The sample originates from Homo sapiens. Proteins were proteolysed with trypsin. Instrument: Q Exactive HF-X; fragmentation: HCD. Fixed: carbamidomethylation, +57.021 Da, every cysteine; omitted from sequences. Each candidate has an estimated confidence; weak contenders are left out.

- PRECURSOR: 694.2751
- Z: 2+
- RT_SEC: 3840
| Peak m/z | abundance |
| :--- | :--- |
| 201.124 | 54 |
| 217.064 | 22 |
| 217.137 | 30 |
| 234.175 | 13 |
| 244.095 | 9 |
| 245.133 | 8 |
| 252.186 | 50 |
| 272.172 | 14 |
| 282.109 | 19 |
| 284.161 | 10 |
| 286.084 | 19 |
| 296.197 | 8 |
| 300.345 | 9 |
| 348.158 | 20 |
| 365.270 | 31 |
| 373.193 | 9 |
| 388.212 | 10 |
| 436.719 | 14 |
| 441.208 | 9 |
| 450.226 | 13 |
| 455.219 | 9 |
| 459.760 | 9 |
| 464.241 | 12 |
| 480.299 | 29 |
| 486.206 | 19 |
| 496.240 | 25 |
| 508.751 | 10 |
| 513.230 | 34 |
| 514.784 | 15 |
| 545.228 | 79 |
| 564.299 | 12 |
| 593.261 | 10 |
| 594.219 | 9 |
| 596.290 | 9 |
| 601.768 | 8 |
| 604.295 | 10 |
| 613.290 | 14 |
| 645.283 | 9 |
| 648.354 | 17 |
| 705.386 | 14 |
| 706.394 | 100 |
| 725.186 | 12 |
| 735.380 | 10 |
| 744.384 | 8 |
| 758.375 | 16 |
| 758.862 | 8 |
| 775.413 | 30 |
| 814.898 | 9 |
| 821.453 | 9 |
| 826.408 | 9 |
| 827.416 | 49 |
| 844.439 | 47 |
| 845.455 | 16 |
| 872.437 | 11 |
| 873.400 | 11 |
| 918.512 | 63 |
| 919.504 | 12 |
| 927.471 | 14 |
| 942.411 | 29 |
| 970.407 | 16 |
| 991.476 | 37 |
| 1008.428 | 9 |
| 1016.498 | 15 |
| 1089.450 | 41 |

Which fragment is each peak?
706.394 y6; 545.228 y9-H3PO4²⁺; 201.124 b2; 252.186 y2; 1089.450 y9-H3PO4; 365.270 y3; 775.413 y7-H3PO4; 942.411 y8-H3PO4; 480.299 y4; 348.158 b3; 234.175 y2-H2O; 873.400 y7; 284.161 b3-CH4SO; 388.212 y7-H3PO4²⁺; 594.219 y9²⁺; 645.283 p-H3PO4²⁺; 601.768 y10-H3PO4²⁺

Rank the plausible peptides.
SLM(ox)S(ph)S(ph)PEDLTK(+4), almost certain, 99%

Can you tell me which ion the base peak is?
It is y6 at m/z 706.394: the last 6 residues (PEDLTK), charge 1+.

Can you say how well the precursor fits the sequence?
The m/z should be 694.2737 in theory, so the error is +2.0 ppm.

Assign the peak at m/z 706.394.
Peak m/z 706.394 -> y6: the last 6 residues (PEDLTK), charge 1+.